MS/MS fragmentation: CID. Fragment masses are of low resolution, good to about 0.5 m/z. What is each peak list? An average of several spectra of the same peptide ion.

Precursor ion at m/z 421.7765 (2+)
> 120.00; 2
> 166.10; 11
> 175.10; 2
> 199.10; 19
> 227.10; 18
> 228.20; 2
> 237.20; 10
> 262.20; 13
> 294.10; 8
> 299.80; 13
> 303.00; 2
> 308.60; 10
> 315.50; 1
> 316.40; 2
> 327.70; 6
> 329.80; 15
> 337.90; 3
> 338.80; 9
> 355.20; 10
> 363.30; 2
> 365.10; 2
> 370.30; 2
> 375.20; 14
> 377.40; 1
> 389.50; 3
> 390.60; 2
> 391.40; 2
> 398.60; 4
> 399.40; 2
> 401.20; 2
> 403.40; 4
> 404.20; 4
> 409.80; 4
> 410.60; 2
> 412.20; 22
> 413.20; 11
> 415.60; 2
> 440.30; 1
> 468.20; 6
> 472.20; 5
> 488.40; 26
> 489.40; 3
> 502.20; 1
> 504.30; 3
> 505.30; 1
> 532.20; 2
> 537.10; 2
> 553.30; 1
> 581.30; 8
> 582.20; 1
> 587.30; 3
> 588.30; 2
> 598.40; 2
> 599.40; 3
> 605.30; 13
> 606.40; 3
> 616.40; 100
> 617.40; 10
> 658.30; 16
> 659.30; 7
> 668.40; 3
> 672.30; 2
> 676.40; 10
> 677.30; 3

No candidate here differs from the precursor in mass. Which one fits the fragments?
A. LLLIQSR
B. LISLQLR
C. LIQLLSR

The answer is C. Ion matches (b and y): 9 for A, 6 for B and 12 for C.

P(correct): 99%
Ions assigned:
  175.10 y1
  199.10 a2
  227.10 b2
  262.20 y2
  308.60 y5^2+
  355.20 b3
  375.20 y3
  468.20 b4
  488.40 y4
  489.40 y4 M+1
  581.30 b5
  582.20 b5 M+1
  599.40 y5-17
  616.40 y5
  617.40 y5 M+1
  668.40 b6